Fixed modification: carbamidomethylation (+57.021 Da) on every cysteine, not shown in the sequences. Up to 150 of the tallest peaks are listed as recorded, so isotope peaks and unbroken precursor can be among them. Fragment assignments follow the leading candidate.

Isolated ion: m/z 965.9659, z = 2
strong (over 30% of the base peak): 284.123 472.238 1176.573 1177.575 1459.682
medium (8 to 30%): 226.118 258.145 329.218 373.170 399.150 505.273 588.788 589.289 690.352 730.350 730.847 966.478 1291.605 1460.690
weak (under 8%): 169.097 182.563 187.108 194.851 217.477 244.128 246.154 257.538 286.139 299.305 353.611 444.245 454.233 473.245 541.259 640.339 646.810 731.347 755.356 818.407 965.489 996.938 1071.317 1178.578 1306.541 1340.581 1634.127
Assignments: 246.154 y2 +AR, 505.273 y5 +STA, 690.352 y7 +GQ, 818.407 y8 +Q, 1176.573 y11 +PNF, 588.788 y11++, 1291.605 y12 +D, 1459.682 y14 +PA, 730.350 y14++, 187.108 b2 +VS, 244.128 b3 +G, 472.238 b5 +LD, 640.339 b7 +PA, 755.356 b8 +D, 169.097 b2-H2O, 226.118 b3-H2O, 454.233 b5-H2O, 444.245 a5, 258.145 internal-SGL, 284.123 internal-DPA, 286.139 internal-GLD, 373.170 internal-SGLD, 399.150 internal-DPAD, 473.245 b5 iso1, 589.289 y11++ iso1, 730.847 y14++ iso1, 731.347 y14++ iso2, 1177.575 y11 iso1, 1178.578 y11 iso2, 1460.690 y14 iso1
First choice: VSGLDPADPNFQGQSTAAR
Chance of being right: 0.99
Modifications: none | Precursor error: -0.4 ppm | Share of listed intensity explained: 86% | Bonds covered: 9 of 18 | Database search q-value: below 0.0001 | Source protein: Lipase domain-containing protein (TRIADDRAFT_64061, B3S1S5) | Measured neutral mass: 1929.917 Da | Order not shown by the fragments: V1-S2, L4-D5, P6-A7, P9-F11, G13-Q14, S15-A17, A18-R19

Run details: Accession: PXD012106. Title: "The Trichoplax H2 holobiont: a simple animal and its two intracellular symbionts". The sample was taken from Trichoplax sp. H2. The sample: material: whole animals. The proteins were cleaved with trypsin. MS instrument: Q Exactive | fragmentation: HCD.